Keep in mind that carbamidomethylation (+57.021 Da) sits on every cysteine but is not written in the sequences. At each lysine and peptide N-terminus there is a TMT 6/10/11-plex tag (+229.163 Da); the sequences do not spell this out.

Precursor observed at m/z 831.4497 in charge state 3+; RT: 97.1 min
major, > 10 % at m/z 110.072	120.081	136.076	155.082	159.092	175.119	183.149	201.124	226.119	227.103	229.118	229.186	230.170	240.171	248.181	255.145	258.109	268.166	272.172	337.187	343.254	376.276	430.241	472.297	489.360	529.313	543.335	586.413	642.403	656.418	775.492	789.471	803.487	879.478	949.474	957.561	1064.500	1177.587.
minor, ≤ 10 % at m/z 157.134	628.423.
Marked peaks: 175.119 y1, 272.172 y2, 430.241 y4, 529.313 y5, 949.474 y8, 1064.500 y9, 1177.587 y10, 343.254 b1, 472.297 b2, 543.335 b3, 656.418 b4, 803.487 b5, 957.561 b7, 255.145 y2-NH3, 628.423 a4, 775.492 a5, 155.082 internal PG, 201.124 internal LS, 229.118 internal ID, 258.109 internal QE, 268.166 internal PGL, 120.081 immonium F, 136.076 immonium Y, 230.170 intact tag
Peptide: LEAIFPGLSSAIDYQEVGTPR - 0.99
Modified residues: only the fixed ones
Error: +4.5 ppm
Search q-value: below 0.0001
Neutral mass: 2491.327 Da
Residues whose order the peaks leave open: P6-G7, L8-A11, Y14-E16, G18-T19

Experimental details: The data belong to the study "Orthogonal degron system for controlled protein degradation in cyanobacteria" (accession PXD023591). The sample was obtained from Synechococcus elongatus PCC 7942 = FACHB-805. Sample conditions: strain: PCC 7942; method: TMT labelling, nanoLC-MS/MS Q Exactive HF-X, HCD DDA; mixed conditions: uninduced, 2 h induced, 4 h induced degron system (3 replicates each). The proteins underwent trypsin digestion.